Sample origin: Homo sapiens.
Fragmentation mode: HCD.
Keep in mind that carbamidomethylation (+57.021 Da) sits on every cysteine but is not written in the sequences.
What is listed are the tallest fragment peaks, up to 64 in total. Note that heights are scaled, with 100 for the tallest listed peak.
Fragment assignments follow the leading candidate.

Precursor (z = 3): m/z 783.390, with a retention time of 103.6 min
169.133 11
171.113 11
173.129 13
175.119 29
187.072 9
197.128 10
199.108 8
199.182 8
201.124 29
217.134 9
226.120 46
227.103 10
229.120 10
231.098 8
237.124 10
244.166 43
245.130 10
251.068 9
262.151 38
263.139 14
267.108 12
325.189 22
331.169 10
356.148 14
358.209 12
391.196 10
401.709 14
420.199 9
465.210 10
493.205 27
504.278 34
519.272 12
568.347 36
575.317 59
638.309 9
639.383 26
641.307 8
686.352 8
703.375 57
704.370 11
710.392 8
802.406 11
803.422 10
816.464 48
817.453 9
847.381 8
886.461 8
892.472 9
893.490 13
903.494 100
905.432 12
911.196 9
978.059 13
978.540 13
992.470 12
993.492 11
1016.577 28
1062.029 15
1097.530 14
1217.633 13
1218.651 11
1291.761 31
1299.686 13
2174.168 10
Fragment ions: 173.13 is int(LS-CO) | 175.12 is y1+ | 201.12 is int(LS) | 226.12 is b3+ | 229.12 is int(VQ[Deamidated]) | 262.15 is y2+ | 391.20 is y3+ | 420.20 is int(PGAGH) | 504.28 is y4+ | 519.27 is int(PGAGHV) | 575.32 is y5+ | 686.35 is y6-NH3+ | 703.38 is y6+ | 816.46 is y7+ | 886.46 is y8-NH3+ | 903.49 is y8+ | 1016.58 is y9+ | 1062.03 is y20++
Suggested sequence: GPAPGAGHVQ[Deamidated]EESNLSLQALESR
P(correct): 0.50
Alternative assignments: GPAPGAGHVQEESN[Deamidated]LSLQALESR - 0.45
The doubt is over which residue is modified.
Taxon: Homo sapiens